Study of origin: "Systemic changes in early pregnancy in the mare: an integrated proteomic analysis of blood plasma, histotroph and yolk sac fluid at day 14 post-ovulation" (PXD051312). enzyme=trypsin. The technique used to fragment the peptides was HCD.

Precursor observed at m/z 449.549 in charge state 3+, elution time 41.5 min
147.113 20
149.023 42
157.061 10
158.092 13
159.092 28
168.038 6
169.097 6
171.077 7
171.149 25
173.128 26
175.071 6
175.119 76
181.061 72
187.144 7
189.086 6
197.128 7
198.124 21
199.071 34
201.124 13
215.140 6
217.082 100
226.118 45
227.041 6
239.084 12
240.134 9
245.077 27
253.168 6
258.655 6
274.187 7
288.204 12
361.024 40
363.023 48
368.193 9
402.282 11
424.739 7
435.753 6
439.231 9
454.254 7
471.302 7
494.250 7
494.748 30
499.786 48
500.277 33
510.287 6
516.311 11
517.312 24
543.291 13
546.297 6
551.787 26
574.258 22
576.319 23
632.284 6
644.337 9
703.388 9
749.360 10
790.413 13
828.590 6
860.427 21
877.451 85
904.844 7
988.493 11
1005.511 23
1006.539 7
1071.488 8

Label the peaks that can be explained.
m/z 147.113: y1 +K
m/z 402.282: y3 +RV
m/z 517.312: y4 +D
m/z 703.388: y5 +W
m/z 790.413: y6 +S
m/z 877.451: y7 +S
m/z 439.231: y7++
m/z 1005.511: y8 +Q
m/z 551.787: y9++ +P
m/z 368.193: y9+++
m/z 245.077: b2 +DE
m/z 500.277: y4-NH3
m/z 860.427: y7-NH3
m/z 988.493: y8-NH3
m/z 494.250: y8-H2O++
m/z 494.748: y8-NH3++
m/z 217.082: a2
m/z 159.092: W immonium

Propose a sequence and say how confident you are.
DEPQSSWDRVK 99%